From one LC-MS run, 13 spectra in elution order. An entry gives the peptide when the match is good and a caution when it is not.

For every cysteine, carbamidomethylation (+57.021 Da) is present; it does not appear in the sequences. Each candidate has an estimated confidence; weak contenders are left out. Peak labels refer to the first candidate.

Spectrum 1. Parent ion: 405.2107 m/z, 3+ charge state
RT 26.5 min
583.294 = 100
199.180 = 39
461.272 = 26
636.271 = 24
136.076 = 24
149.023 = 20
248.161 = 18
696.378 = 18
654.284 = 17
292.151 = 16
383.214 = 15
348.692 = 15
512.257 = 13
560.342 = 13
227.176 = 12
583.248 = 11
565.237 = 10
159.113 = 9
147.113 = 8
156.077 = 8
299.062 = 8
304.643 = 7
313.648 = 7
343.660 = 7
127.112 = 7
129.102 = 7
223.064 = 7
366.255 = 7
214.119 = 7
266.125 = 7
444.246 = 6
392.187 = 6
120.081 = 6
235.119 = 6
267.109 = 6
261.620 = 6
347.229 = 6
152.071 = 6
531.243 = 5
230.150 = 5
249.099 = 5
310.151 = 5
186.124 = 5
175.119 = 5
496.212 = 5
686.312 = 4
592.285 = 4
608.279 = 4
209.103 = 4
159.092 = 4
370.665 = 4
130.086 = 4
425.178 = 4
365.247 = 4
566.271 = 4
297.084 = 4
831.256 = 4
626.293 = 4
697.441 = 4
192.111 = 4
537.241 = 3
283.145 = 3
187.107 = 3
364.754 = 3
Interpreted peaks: no ion series assigned
Top candidate: no confident match

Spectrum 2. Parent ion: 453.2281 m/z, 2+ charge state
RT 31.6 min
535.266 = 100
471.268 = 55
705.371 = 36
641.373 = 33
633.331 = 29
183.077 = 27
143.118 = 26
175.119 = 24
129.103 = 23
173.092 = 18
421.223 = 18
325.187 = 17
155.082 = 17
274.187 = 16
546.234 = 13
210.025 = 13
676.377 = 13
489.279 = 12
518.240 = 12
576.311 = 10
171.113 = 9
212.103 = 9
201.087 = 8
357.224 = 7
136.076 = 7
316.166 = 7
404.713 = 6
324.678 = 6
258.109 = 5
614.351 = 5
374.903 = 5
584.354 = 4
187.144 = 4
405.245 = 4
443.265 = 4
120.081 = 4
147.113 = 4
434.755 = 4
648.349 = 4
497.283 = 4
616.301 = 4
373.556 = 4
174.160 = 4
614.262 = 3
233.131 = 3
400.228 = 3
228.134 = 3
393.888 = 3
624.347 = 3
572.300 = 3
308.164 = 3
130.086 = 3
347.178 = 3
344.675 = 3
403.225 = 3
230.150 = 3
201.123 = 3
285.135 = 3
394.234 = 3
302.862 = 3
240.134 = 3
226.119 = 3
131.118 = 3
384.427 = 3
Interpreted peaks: {"y_1 +R": 175.119, "y_2 +V": 274.187, "y_3 +M(ox)": 421.223, "y_4 +N": 535.266, "y_5 +L": 648.349, "y_5++": 324.678, "y_6 +G": 705.371, "b_2 +EA": 201.087, "b_3 +G": 258.109, "y_3-CH4SO": 357.224, "y_4-CH4SO": 471.268, "y_4-NH3": 518.240, "y_5-CH4SO": 584.354, "y_5-NH3++": 316.166, "y_6-CH4SO": 641.373, "y_6-NH3++": 344.675, "b_2-H2O": 183.077, "b_6-H2O": 614.262, "a_2": 173.092, "internal-GL-CO": 143.118, "internal-GL": 171.113, "internal-LN": 228.134}
Top candidate: EAGLNM(ox)VR (prob. 95%)
Modified residues: oxidation on M6; Taxon: Candida albicans

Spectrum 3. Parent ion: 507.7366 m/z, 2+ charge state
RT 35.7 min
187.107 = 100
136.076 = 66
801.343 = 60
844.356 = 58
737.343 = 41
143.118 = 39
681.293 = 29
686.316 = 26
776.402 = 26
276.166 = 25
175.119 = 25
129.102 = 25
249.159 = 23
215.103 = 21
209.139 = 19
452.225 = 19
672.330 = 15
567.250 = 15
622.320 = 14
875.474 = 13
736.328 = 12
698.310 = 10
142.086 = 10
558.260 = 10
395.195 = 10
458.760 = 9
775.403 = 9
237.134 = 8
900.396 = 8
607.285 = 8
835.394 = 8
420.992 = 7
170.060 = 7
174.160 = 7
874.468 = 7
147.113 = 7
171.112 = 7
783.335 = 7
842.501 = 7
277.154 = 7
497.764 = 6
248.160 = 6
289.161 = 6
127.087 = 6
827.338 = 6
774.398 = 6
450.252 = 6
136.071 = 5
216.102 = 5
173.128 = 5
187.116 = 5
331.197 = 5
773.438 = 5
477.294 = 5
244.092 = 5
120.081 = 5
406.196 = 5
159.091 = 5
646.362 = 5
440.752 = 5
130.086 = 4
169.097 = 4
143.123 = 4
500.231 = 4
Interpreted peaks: {"y_1 +R": 175.119, "y_2 +N": 289.161, "y_3 +Y": 452.225, "y_4 +D": 567.250, "y_5 +N": 681.293, "y_6 +Y": 844.356, "b_2 +GI": 171.112, "a_2": 143.118, "imm(Y)": 136.076}
Top candidate: GIYNDYNR (prob. 95%)
Modified residues: none

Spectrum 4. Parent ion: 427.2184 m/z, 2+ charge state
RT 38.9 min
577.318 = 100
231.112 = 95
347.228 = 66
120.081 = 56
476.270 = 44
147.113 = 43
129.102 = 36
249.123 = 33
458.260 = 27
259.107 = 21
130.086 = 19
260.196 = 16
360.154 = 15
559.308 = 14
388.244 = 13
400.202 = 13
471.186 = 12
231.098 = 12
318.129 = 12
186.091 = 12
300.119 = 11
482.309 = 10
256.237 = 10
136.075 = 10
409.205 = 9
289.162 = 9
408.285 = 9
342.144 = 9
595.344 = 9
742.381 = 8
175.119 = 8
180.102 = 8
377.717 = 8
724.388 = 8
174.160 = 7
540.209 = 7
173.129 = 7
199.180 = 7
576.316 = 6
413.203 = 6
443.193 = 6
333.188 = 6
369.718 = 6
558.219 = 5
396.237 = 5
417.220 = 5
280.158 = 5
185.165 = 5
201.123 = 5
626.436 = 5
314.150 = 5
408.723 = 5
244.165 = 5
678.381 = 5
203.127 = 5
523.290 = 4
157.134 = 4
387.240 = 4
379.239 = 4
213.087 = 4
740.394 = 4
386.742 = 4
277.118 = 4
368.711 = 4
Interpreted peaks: {"y_1 +K": 147.113, "y_2 +L": 260.196, "y_3 +S": 347.228, "y_4 +E": 476.270, "y_5 +T": 577.318, "y_5++": 289.162, "y_6 +F": 724.388, "b_2 +EF": 277.118, "y_1-H2O": 129.102, "y_1-NH3": 130.086, "y_4-H2O": 458.260, "y_5-H2O": 559.308, "y_5-H2O++": 280.158, "b_2-H2O": 259.107, "b_3-H2O": 360.154, "a_2": 249.123, "internal-SL-CO": 173.129, "internal-SL": 201.123, "internal-TE-H2O": 213.087, "internal-TE": 231.098, "internal-TES-H2O": 300.119, "internal-TES": 318.129, "imm(F)": 120.081}
Top candidate: EFTESLK (prob. 98%)
Modified residues: none; Taxon: Candida albicans

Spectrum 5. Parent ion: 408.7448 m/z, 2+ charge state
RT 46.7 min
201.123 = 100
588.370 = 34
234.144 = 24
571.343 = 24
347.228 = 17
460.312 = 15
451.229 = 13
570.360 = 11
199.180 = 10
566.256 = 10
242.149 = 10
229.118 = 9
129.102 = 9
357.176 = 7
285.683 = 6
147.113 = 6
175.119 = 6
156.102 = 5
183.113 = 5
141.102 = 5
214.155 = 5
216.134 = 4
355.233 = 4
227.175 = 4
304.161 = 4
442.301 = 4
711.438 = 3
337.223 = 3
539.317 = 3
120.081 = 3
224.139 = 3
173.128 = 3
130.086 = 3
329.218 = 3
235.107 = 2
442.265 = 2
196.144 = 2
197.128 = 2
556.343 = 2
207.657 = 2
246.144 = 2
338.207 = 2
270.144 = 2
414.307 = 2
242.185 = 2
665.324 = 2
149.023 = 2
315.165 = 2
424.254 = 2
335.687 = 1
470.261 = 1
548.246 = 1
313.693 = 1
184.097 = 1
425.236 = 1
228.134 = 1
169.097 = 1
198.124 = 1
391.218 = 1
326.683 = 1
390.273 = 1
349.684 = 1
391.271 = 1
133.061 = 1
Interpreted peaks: {"y_1 +K": 147.113, "y_2 +S": 234.144, "y_3 +I": 347.228, "y_4 +I": 460.312, "y_5 +Q": 588.370, "b_2 +DI": 229.118, "b_3 +Q": 357.176, "b_4 +I": 470.261, "y_1-H2O": 129.102, "y_1-NH3": 130.086, "y_2-H2O": 216.134, "y_3-H2O": 329.218, "y_4-H2O": 442.301, "y_5-H2O": 570.360, "y_5-NH3": 571.343, "y_5-H2O++": 285.683, "a_2": 201.123, "a_4": 442.265, "internal-II-CO": 199.180, "internal-IQ-CO": 214.155, "internal-II": 227.175, "internal-IQ": 242.149, "internal-IQI": 355.233}
Top candidate: DIQIISK (prob. 85%)
Modified residues: none; Taxon: Candida albicans
Likely co-fragmented peptide: KISINVDFER (3+, m/z 407.56): y_1 175.119, b_2 242.185, y_2 304.161, y_3 451.229, b_5 556.343, y_4 566.256, y_5 665.324

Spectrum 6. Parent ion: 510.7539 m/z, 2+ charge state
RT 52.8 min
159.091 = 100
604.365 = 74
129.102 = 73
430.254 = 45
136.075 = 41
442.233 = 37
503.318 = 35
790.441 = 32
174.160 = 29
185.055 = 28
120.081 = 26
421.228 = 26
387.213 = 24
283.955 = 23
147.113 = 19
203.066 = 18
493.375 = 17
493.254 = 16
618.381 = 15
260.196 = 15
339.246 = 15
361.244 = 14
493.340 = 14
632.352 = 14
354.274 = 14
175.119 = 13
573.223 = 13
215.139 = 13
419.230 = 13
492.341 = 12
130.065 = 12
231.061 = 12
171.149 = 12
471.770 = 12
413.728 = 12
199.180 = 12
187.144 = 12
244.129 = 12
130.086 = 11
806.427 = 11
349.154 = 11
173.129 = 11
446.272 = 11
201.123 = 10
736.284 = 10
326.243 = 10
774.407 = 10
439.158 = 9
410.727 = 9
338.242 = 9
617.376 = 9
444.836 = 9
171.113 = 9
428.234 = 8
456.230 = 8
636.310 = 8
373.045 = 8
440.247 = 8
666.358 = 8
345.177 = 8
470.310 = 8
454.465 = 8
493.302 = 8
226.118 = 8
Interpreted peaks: {"y_1 +K": 147.113, "y_2 +L": 260.196, "y_3 +T": 361.244, "y_5 +AA": 503.318, "y_6 +T": 604.365, "y_7 +W": 790.441, "b_2 +DD": 231.061, "y_1-H2O": 129.102, "y_1-NH3": 130.086, "y_7-NH3++": 387.213, "a_2": 203.066, "internal-TAA-H2O": 226.118, "internal-TAA": 244.129, "internal-TAAT": 345.177, "imm(W)": 159.091}
Top candidate: DDWTAATLK (prob. 95%)
Modified residues: none; Taxon: Candida albicans

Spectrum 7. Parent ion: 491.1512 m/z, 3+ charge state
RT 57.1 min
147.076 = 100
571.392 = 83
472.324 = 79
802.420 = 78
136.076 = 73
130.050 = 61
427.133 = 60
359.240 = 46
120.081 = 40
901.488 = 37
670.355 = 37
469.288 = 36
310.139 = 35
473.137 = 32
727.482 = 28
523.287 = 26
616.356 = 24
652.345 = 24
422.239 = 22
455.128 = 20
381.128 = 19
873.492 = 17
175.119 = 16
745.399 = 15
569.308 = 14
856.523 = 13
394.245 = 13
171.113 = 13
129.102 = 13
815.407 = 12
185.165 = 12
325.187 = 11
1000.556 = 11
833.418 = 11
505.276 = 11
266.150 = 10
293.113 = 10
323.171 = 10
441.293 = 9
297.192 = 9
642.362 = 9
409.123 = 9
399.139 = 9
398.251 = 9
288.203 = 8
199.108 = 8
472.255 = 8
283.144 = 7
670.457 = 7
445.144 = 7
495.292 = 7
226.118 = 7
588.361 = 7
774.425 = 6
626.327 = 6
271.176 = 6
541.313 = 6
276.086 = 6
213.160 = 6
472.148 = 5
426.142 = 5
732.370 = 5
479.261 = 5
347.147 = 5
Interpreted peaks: no ion series assigned
Top candidate: no confident match

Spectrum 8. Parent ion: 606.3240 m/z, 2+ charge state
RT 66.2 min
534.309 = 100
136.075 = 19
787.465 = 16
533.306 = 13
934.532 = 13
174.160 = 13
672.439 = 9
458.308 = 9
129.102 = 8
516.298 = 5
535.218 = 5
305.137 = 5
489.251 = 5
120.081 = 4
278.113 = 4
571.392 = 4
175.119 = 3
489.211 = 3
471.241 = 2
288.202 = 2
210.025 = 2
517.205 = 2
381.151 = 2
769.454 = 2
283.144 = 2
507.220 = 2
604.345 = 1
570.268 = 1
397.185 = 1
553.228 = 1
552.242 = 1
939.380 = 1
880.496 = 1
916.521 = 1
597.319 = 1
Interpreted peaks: {"y_1 +R": 175.119, "y_2 +I": 288.202, "y_4 +GI": 458.308, "y_5 +I": 571.392, "y_6 +T": 672.439, "y_7 +D": 787.465, "y_8 +F": 934.532, "b_3 +GGY": 278.113, "y_7-H2O": 769.454, "y_8-H2O": 916.521, "parent-H2O++": 597.319, "imm(F)": 120.081, "imm(Y)": 136.075}
Top candidate: GGYFDTIGIIR (prob. 99%)
Modified residues: none; Taxon: Candida albicans

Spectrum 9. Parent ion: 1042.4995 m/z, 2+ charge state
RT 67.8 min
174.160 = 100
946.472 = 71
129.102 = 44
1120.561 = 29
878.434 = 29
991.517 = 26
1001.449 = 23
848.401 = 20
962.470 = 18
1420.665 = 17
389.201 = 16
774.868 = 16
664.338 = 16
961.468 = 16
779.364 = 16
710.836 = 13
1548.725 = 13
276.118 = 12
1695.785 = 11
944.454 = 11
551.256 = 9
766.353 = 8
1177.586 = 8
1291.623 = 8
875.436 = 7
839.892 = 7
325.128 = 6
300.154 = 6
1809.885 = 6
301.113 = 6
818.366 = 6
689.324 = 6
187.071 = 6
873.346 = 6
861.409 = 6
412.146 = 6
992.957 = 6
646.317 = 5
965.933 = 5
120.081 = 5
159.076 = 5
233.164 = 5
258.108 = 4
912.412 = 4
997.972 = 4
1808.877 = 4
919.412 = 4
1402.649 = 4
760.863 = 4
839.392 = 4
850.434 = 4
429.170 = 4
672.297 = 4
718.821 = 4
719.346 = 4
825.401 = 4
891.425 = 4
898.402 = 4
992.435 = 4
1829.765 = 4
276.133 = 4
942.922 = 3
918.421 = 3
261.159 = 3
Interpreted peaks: no ion series assigned
Top candidate: no confident match

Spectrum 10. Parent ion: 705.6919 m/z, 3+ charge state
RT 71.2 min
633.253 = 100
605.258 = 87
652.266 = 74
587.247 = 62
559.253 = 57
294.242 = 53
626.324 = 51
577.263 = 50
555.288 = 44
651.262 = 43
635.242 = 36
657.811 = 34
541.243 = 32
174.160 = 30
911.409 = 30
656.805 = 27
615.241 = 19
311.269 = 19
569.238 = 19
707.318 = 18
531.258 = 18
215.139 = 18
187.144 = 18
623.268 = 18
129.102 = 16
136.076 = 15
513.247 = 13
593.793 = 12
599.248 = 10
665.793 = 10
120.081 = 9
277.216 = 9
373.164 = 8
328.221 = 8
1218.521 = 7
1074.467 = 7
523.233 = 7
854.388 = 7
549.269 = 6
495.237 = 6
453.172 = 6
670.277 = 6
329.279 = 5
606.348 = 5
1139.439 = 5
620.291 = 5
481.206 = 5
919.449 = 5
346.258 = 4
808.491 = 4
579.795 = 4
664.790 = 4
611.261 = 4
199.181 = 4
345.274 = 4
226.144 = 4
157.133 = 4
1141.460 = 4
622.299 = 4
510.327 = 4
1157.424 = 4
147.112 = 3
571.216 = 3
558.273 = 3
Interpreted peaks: {"y_1 +K": 147.112, "y_6": 620.291, "y_7 +S": 707.318, "y_8 +F": 854.388, "y_9 +G": 911.409, "y_10 +Y": 1074.467, "y_12 +GS": 1218.521, "b_2 +TI": 215.139, "b_3 +L": 328.221, "y_1-H2O": 129.102, "b_5-H2O": 510.327, "b_9-H2O": 808.491, "a_2": 187.144, "imm(F)": 120.081, "imm(Y)": 136.076}
Top candidate: TILLSLGGAAGSYGFSDDATAK (prob. 90%)
Modified residues: none; Taxon: Candida albicans

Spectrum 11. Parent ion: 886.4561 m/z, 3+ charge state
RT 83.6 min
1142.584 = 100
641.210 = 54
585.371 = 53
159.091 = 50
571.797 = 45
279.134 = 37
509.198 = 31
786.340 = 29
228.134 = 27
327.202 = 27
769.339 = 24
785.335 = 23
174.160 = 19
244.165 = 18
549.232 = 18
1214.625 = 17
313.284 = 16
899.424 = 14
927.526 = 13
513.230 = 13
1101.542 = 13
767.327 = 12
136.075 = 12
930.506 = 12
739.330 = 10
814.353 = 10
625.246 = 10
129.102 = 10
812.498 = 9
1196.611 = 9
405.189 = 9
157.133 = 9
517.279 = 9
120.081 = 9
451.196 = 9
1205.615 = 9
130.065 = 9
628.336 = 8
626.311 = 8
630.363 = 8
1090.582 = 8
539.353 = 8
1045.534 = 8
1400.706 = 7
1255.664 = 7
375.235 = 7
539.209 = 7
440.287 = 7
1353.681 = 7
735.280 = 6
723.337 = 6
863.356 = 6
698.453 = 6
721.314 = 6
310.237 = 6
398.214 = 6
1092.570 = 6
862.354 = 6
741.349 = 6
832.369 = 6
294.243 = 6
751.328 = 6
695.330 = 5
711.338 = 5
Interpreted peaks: no ion series assigned
Top candidate: no reliable match
A peptide near this m/z would explain some peaks: LNVIVDTGSSDLWIPDSNVICIPK (3+, m/z 885.79): b_2 228.134, y_2 244.165, b_3 327.202, b_4 440.287, y_4 517.279, b_5 539.353, y_5 630.363, y_8 930.506, y_9 1045.534, b_11 1101.542, y_10 1142.584, b_12 1214.625, y_11 1255.664, b_13 1400.706

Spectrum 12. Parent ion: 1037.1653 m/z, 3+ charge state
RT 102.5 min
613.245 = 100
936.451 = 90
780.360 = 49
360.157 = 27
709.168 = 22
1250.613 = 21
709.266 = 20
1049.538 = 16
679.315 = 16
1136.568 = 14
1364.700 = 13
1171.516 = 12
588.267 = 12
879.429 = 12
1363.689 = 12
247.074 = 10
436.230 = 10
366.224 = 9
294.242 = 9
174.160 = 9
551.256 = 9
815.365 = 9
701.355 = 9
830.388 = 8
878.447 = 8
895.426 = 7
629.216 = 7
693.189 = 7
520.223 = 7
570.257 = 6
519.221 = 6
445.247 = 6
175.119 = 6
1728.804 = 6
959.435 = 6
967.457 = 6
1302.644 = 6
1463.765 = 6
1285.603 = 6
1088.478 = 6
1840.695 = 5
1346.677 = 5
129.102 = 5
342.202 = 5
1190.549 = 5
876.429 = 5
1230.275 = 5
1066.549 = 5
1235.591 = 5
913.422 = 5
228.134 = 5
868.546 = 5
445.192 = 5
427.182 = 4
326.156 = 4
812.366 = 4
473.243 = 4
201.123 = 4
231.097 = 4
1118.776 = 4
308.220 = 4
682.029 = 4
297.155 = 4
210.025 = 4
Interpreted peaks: {"y_1 +R": 175.119, "y_3 +NF": 436.230, "y_4 +D": 551.256, "y_5 +Q": 679.315, "y_6 +T": 780.360, "y_7 +V": 879.429, "y_8 +G": 936.451, "y_9 +L": 1049.538, "y_10 +S": 1136.568, "y_11 +N": 1250.613, "y_12 +L": 1363.689, "b_2 +MD": 247.074, "b_3 +L": 360.157, "b_4 +I": 473.243, "b_5 +D": 588.267, "b_6 +L": 701.355, "b_7 +E": 830.388, "b_8 +E": 959.435, "b_9 +E": 1088.478, "y_12-NH3": 1346.677, "b_5-H2O": 570.257, "b_10-H2O": 1171.516, "a_4": 445.247, "internal-SL": 201.123, "internal-LN": 228.134, "internal-ET": 231.097, "internal-DLI": 342.202, "internal-DTEV": 445.192, "y_12 13C": 1364.700}
Top candidate: MDLIDLEEETIDTEVLNSLGVTQDNFR (prob. 99%)
Modified residues: none; Taxon: Candida albicans

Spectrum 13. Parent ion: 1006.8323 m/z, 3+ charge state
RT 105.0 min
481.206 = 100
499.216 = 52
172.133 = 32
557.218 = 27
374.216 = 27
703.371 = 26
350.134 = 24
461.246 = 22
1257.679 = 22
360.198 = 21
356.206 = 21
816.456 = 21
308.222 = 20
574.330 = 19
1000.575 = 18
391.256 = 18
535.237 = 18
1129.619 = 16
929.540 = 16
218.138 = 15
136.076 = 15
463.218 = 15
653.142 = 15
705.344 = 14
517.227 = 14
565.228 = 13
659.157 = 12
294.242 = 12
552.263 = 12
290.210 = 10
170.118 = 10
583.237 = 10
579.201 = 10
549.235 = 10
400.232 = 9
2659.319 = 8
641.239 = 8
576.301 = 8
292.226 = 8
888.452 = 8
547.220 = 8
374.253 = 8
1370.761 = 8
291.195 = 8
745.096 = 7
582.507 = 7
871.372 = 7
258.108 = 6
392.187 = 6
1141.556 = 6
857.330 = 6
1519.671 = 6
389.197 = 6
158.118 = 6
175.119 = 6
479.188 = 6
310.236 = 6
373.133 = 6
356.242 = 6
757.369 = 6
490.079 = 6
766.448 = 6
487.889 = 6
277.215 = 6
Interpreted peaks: {"y_1 +R": 175.119, "y_3 +GQ": 360.198, "y_4 +T": 461.246, "y_5 +I": 574.330, "y_6 +E": 703.371, "y_7 +L": 816.456, "y_8 +L": 929.540, "y_9 +A": 1000.575, "y_10 +E": 1129.619, "y_11 +Q": 1257.679, "y_12 +I": 1370.761, "b_3 +DAY": 350.134, "b_4 +I": 463.218, "b_5 +L": 576.301, "b_6 +E": 705.344, "b_14": 1519.671, "internal-GAE": 258.108, "internal-DGAE": 373.133, "imm(Y)": 136.076}
Top candidate: DAYILELDEVDDGAEIQEALLEITGQR (prob. 99%)
Modified residues: none; Taxon: Candida albicans

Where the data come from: Organism: Candida albicans. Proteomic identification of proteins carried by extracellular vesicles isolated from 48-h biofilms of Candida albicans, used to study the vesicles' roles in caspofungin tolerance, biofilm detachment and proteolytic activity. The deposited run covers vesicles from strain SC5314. Conditions of this sample: strain: SC5314; material: biofilm-derived extracellular vesicles; medium: RPMI 1640 with HEPES; time: 48 h biofilm growth. Protease for the digest: trypsin. Recorded on Q Exactive HF.